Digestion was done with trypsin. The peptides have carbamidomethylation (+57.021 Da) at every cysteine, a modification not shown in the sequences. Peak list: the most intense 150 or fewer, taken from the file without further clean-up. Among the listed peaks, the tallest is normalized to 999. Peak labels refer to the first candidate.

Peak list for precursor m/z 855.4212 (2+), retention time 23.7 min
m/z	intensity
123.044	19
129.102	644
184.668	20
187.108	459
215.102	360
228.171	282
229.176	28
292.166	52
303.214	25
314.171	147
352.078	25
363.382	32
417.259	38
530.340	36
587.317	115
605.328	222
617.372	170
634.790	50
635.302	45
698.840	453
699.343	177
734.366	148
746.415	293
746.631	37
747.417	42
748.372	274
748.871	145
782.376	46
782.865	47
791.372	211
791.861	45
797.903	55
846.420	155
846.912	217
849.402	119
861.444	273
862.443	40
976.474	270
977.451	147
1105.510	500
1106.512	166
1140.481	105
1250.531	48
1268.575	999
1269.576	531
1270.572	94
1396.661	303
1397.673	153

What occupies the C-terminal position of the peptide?
Lysine [K].

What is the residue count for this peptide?
14 residues long.

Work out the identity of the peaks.
y2 = 303.21, y3 = 417.26, y4 = 530.34, y5 = 617.37, y6 = 746.42, y7 = 861.44, y8 = 976.47, y9 = 1105.51, y10 = 1268.58, y10^2 = 634.79, y11 = 1396.66, y11^2 = 698.84, y12^2 = 748.37, y13^2 = 797.90, b2 = 215.10, b3 = 314.17, b5 = 605.33, b6 = 734.37, b7 = 849.40, b13^2 = 782.38, y1-H2O = 129.10, b5-H2O = 587.32, a2 = 187.11, prec-H2O^2 = 846.42, prec-NH3^2 = 846.91, internal VK = 228.17, internal KY = 292.17, internal VK 13C = 229.18, y11^2 13C = 699.34, y6 13C = 747.42, y12^2 13C = 748.87, y7 13C = 862.44, y9 13C = 1106.51, y10 13C = 1269.58, y10 13C2 = 1270.57, y11 13C = 1397.67

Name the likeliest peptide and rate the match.
DVVKYEDDESLNRK, 0.99

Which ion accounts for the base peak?
That's y10 at m/z 1268.575, in other words the last 10 residues (YEDDESLNRK), charge 1+.

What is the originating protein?
Peptide methionine sulfoxide reductase MsrA/MsrB (msrAB, O25011, Helicobacter pylori), residues 275 to 288.

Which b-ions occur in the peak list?
b2, b3, b5, b6, b7 and b13.

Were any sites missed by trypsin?
It contains 2, located after K4 and R13.